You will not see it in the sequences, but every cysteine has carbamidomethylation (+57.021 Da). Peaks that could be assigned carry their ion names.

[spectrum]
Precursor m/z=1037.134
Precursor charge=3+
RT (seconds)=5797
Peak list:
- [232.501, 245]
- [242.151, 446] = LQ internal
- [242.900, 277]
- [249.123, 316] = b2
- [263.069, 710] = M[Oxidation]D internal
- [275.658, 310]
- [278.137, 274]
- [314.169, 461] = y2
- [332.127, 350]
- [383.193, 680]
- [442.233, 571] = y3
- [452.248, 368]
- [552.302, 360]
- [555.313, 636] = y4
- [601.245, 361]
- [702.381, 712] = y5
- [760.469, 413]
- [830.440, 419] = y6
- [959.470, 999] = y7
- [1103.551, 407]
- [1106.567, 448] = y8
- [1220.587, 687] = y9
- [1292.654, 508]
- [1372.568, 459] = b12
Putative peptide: FTLDCTHPVEDGIM[Oxidation]DAANFEQFLQER[Label:13C(6)15N(4)]
Confidence: 90%
PTMs: oxidation on M14 and a heavy SILAC label on R26; Chemical formula: C128[13C]6H199N31[15N]4O46S2; Calculated mass: 3108.3833 Da; Intensity explained: 60%; Observed mass: 3108.380 Da; Stretches of unproven order: F1-T2, L3-G12, I13-A17, E25-R26

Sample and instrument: Material from Homo sapiens was analysed. Recorded for this sample: strain: HEK293; material: cells; extract: streptavidin pulldown; silac mix: light naive cells vs heavy SBP-tagged eIF4A1-expressing cells. Protease for the digest: trypsin. Spectra were acquired on Q Exactive.